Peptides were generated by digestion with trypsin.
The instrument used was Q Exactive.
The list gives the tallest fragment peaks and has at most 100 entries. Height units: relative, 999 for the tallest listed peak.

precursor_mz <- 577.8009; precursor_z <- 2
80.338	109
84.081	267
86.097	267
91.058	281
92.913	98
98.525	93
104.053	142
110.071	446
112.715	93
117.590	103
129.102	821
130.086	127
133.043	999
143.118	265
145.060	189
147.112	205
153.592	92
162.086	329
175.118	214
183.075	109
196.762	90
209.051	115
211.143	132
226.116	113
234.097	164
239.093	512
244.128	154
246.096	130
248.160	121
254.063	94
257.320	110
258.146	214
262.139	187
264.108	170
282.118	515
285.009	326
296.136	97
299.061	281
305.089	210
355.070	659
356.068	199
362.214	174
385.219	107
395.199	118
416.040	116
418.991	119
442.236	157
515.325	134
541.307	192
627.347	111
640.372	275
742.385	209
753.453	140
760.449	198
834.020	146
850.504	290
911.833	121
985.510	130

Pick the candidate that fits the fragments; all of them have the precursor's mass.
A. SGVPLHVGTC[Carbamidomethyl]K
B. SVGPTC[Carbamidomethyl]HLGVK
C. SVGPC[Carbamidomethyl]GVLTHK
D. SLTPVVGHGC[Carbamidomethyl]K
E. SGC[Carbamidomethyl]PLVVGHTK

Result: E, SGC[Carbamidomethyl]PLVVGHTK.

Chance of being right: 99%
Labelled peaks:
84.081: K-NH3 immonium
86.097: L/I immonium
110.071: H immonium
129.102: y1-H2O
130.086: y1-NH3
133.043: C(cam) immonium
145.060: b2
147.112: y1
248.160: y2
296.136: internal-GHT
305.089: b3
385.219: y3
395.199: internal-VGHT
442.236: y4
541.307: y5
640.372: y6
753.453: y7
850.504: y8